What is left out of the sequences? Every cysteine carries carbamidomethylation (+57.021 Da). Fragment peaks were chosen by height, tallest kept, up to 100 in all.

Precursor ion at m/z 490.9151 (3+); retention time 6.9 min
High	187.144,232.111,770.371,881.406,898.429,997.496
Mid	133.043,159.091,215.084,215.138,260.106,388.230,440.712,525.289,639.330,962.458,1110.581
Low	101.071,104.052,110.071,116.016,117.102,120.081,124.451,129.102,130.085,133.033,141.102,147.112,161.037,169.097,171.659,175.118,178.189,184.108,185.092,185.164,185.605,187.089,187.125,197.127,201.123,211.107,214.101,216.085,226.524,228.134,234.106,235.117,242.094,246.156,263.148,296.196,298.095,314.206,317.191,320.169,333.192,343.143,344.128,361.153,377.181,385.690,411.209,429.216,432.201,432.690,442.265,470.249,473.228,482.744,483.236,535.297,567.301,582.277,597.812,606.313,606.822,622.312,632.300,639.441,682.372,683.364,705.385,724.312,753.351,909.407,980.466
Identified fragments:
y1: 175.118
y2: 246.156
y3: 317.191
y4: 388.230
y5: 525.289
y5++: 263.148
y6: 639.330
y6++: 320.169
y7: 770.371
y7++: 385.690
y8: 898.429
y9: 997.496
y10: 1110.581
y11++: 606.313
b2: 260.106
b3: 361.153
y7-NH3: 753.351
y8-NH3: 881.406
y9-NH3: 980.466
b2-H2O: 242.094
b3-H2O: 343.143
a1: 133.043
a2: 232.111
int. TL-CO: 187.144
int. TL-H2O: 197.127
int. VT: 201.123
int. TL: 215.138
int. VQ: 228.134
int. VTL-H2O: 296.196
int. VTL: 314.206
int. TLVQ: 442.265
imm(Q): 101.071
imm(M): 104.052
imm(H): 110.071
Putative IDs: {"CVTLVQMNHAAAR": 0.99}
Molecular formula: C60H103N21O18S2; Precursor mass error: +0.2 ppm; Precursor neutral mass: 1469.723 Da

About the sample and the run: For digestion, trypsin was used. The data come from Orbitrap Fusion Lumos.